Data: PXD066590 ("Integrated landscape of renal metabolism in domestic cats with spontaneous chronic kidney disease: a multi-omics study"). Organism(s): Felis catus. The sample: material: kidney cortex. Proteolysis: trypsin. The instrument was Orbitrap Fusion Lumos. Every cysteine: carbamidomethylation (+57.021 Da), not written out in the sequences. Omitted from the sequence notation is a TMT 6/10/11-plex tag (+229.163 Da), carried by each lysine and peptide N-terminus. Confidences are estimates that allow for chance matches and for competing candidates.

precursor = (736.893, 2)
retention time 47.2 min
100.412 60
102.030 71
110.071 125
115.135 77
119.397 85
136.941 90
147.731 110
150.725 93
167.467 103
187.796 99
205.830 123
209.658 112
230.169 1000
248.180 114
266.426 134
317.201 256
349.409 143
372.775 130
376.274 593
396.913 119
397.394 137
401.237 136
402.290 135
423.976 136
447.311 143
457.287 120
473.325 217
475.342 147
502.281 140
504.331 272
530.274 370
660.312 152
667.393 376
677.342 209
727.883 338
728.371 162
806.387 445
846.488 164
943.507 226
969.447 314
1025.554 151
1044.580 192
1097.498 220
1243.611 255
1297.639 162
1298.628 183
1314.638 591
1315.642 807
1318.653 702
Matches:
  GNEFEYGAK (99%)
Molecular formula: C61[13C]8H103N13[15N]2O20
Calculated monoisotopic mass: 1471.7713 Da
Intensity explained: 45%
Bonds covered: 7 of 8
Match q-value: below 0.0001
Observed mass: 1471.771 Da
Identified fragments:
100.412 60 (unassigned)
102.030 71 (unassigned)
110.071 125 (unassigned)
115.135 77 (unassigned)
119.397 85 (unassigned)
136.941 90 (unassigned)
147.731 110 (unassigned)
150.725 93 (unassigned)
167.467 103 (unassigned)
187.796 99 (unassigned)
205.830 123 (unassigned)
209.658 112 (unassigned)
230.169 1000 (cleaved tag)
248.180 114 (unassigned)
266.426 134 (unassigned)
317.201 256 (unassigned)
349.409 143 (unassigned)
372.775 130 (unassigned)
376.274 593 (y1)
396.913 119 (unassigned)
397.394 137 (unassigned)
401.237 136 (b2)
402.290 135 (unassigned)
423.976 136 (unassigned)
447.311 143 (y2)
457.287 120 (unassigned)
473.325 217 (unassigned)
475.342 147 (unassigned)
502.281 140 (a3)
504.331 272 (y3)
530.274 370 (b3)
660.312 152 (b4-NH3)
667.393 376 (y4)
677.342 209 (b4)
727.883 338 (precursor-H2O^2)
728.371 162 (precursor-NH3^2)
806.387 445 (b5)
846.488 164 (unassigned)
943.507 226 (y6)
969.447 314 (b6)
1025.554 151 (unassigned)
1044.580 192 (unassigned)
1097.498 220 (b8)
1243.611 255 (unassigned)
1297.639 162 (unassigned)
1298.628 183 (unassigned)
1314.638 591 (unassigned)
1315.642 807 (unassigned)
1318.653 702 (unassigned)